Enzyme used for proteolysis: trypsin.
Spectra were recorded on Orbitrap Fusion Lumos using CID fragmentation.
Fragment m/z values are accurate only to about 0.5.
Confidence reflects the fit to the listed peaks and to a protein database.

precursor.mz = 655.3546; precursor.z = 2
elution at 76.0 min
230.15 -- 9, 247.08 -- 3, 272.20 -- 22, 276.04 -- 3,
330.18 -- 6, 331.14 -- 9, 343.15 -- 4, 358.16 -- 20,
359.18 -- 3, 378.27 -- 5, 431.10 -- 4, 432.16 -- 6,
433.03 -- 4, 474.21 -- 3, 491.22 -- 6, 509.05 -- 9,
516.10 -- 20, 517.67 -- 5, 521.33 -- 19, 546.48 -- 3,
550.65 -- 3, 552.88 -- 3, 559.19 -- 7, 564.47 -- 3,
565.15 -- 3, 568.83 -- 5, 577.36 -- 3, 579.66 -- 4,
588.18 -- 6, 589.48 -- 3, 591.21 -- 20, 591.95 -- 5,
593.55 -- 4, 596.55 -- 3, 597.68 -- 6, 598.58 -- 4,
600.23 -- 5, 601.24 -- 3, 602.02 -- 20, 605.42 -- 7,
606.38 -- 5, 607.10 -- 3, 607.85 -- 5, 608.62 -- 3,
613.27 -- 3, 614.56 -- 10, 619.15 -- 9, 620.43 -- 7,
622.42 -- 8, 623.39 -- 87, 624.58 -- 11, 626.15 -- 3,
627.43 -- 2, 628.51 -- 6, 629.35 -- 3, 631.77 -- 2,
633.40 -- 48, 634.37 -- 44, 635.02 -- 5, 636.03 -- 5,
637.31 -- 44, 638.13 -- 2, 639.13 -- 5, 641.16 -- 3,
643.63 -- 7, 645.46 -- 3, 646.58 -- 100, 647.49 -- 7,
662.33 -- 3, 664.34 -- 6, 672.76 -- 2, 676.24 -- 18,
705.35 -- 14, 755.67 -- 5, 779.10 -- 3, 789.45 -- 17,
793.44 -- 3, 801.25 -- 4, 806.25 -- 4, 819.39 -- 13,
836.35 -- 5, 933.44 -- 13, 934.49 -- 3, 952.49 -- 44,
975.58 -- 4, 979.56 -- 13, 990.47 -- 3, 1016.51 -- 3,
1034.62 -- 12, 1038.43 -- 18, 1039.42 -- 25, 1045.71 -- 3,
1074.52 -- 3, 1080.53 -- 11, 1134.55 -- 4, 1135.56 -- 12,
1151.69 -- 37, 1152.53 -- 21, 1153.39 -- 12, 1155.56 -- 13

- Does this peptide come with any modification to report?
  Yes, it carries a TMT 6/10/11-plex tag on the N-terminus.

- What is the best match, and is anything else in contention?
  - [+229.1629]-QYIANNTTR [very high, 99%]

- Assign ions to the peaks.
  276.04: y2 | 330.18: a1 | 358.16: b1 | 474.21: y4-NH3 | 491.22: y4 | 521.33: b2 | 646.58: prec-H2O++ | 676.24: y6 | 705.35: b4 | 789.45: y7 | 819.39: b5 | 933.44: b6 | 952.49: y8 | 1016.51: b7-H2O | 1034.62: b7 | 1135.56: b8

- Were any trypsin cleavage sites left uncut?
  None were missed.

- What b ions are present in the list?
  b1, b2, b4, b5, b6, b7 and b8.